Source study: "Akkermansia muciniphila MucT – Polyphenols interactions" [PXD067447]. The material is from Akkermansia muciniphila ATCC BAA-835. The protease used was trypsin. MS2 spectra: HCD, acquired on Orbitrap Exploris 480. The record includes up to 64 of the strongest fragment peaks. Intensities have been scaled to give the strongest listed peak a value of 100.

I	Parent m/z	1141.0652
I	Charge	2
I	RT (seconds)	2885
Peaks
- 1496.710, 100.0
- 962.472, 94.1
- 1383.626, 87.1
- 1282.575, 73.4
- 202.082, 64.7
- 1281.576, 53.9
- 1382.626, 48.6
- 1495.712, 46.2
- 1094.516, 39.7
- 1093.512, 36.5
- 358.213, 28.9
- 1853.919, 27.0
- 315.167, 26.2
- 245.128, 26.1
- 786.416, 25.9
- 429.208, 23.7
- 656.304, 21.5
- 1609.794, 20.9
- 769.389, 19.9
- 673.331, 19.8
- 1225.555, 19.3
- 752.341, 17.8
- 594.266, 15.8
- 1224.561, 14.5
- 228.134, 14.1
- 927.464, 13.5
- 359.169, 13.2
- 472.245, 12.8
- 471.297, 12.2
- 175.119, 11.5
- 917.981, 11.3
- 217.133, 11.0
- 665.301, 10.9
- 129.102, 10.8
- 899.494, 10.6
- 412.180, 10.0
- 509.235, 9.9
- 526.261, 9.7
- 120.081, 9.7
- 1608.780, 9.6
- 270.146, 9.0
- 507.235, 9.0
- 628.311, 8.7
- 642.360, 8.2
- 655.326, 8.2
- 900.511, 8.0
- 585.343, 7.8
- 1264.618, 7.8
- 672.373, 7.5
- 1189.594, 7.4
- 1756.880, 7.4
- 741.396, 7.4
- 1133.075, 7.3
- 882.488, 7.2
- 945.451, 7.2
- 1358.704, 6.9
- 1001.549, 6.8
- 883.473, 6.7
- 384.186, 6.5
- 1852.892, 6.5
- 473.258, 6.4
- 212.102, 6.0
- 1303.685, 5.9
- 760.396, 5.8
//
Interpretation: SNINPFILTGMMPLSASSMNR (prob. 0.99)
Intensity explained: 68%
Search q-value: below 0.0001
Organism: Akkermansia muciniphila
Neutral mass: 2280.116 Da
Order not shown by the fragments: S1-N2, P13-L14, S18-N20
Assignments: 120.081 (immonium F) | 175.119 (y1) | 202.082 (b2) | 212.102 (internal NP) | 217.133 (internal PF-CO) | 228.134 (internal NI) | 245.128 (internal PF) | 315.167 (b3) | 358.213 (internal PFI) | 359.169 (internal NPF) | 412.180 (b4-NH3) | 429.208 (b4) | 471.297 (internal PFIL) | 507.235 (y4) | 509.235 (b5-NH3) | 526.261 (b5) | 594.266 (y5) | 655.326 (b6-H2O) | 656.304 (b6-NH3) | 665.301 (y6) | 673.331 (b6) | 752.341 (y7) | 769.389 (b7-NH3) | 786.416 (b7) | 899.494 (b8) | 945.451 (y9-NH3) | 962.472 (y9) | 1093.512 (y10) | 1094.516 (y10 13C) | 1224.561 (y11) | 1225.555 (y11 13C) | 1281.576 (y12) | 1282.575 (y12 13C) | 1382.626 (y13) | 1495.712 (y14) | 1608.780 (y15) | 1756.880 (b17-H2O) | 1852.892 (y17)